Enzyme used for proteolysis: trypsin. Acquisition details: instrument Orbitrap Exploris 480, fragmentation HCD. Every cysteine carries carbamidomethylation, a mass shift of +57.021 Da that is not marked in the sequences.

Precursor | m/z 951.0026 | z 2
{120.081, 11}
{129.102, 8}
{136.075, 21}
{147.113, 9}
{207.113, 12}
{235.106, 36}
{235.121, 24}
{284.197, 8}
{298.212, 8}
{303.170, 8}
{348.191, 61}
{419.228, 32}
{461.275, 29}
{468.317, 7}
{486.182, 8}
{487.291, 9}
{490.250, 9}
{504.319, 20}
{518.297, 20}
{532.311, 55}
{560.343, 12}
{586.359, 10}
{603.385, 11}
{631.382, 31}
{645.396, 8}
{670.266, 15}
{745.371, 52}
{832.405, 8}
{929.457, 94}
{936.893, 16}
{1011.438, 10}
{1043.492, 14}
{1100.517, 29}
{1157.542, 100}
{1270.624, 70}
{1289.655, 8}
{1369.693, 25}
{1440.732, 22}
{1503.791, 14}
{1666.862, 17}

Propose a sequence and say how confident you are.
AYLLAVLGGNPSPSADDIK
Probability correct: 99%

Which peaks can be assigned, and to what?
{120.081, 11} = ?
{129.102, 8} = y1-H2O
{136.075, 21} = Imm-Y
{147.113, 9} = y1
{207.113, 12} = a2
{235.106, 36} = b2
{235.121, 24} = ?
{284.197, 8} = internal LAV
{298.212, 8} = internal LLA
{303.170, 8} = ?
{348.191, 61} = b3
{419.228, 32} = ?
{461.275, 29} = b4
{468.317, 7} = ?
{486.182, 8} = internal PSADD
{487.291, 9} = ?
{490.250, 9} = y4
{504.319, 20} = a5
{518.297, 20} = ?
{532.311, 55} = b5
{560.343, 12} = ?
{586.359, 10} = ?
{603.385, 11} = a6
{631.382, 31} = b6
{645.396, 8} = ?
{670.266, 15} = ?
{745.371, 52} = y7
{832.405, 8} = y8
{929.457, 94} = y9
{936.893, 16} = ?
{1011.438, 10} = ?
{1043.492, 14} = y10
{1100.517, 29} = y11
{1157.542, 100} = y12
{1270.624, 70} = y13
{1289.655, 8} = ?
{1369.693, 25} = y14
{1440.732, 22} = y15
{1503.791, 14} = ?
{1666.862, 17} = ?

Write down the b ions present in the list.
b2, b3, b4, b5 and b6.